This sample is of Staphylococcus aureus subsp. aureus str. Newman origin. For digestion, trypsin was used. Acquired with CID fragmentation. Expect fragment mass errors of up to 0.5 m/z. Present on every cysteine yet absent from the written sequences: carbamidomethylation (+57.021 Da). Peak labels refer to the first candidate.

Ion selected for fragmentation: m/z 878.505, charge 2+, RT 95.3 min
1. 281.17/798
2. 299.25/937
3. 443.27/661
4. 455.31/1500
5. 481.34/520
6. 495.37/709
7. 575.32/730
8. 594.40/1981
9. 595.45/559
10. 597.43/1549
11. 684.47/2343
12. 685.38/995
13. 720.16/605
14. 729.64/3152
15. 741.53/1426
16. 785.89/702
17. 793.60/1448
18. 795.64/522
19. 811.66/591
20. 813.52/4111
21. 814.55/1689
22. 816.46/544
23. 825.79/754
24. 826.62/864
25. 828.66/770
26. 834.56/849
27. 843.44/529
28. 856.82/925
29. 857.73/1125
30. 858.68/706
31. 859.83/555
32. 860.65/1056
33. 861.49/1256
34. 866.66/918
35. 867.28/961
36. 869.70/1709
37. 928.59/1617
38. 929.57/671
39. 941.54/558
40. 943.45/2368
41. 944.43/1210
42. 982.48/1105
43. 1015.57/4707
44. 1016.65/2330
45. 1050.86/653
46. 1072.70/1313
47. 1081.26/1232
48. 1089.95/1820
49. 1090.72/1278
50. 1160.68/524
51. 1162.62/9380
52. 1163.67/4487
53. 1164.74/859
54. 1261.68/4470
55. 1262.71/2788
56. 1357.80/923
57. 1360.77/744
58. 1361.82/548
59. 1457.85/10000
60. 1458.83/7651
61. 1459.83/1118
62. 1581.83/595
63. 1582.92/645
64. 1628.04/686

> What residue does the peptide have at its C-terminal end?
That is arginine (R).

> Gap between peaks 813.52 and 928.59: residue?
With a residue mass of 115.03, aspartate (D) matches the gap of 115.07.

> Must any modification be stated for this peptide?
No modification to report.

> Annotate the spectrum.
| m/z | ion |
|---|---|
| 597.43 | y5 |
| 684.47 | y6 +S |
| 813.52 | y7 +E |
| 928.59 | y8 +D |
| 1015.57 | y9 +S |
| 1162.62 | y10 +F |
| 1261.68 | y11 +V |
| 1360.77 | y12 +V |
| 1457.85 | y13 +P |
| 729.64 | y13++ |
| 785.89 | y14++ +I |
| 1628.04 | y15 +G |
| 299.25 | b3 +KGI |
| 495.37 | b5 +PV |
| 594.40 | b6 +V |
| 741.53 | b7 +F |
| 828.66 | b8 +S |
| 943.45 | b9 +D |
| 1072.70 | b10 +E |
| 1581.83 | b15 |
| 795.64 | y7-H2O |
| 281.17 | b3-H2O |
| 869.70 | prec-H2O++ |
| 595.45 | b6 isotope |
| 685.38 | y6 isotope |
| 814.55 | y7 isotope |
| 929.57 | y8 isotope |
| 944.43 | b9 isotope |
| 1016.65 | y9 isotope |
| 1163.67 | y10 isotope |
| 1262.71 | y11 isotope |
| 1361.82 | y12 isotope |
| 1458.83 | y13 isotope |
| 1582.92 | b15 isotope |

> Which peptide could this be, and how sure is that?
KGIPVVFSDESPIVIR
Est. probability: 99%

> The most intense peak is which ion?
Peak at m/z 1457.85, assigned y13: the last 13 residues (PVVFSDESPIVIR), charge 1+.

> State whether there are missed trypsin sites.
Count: 1. Location: after K1.

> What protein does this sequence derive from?
HesA/MoeB(Molybdopterin biosynthesis)/ThiF family protein (NWMN_1530, A0A0H3K8V9), residues 185 to 200.

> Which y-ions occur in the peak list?
y5, y6, y7, y8, y9, y10, y11, y12, y13, y14 and y15.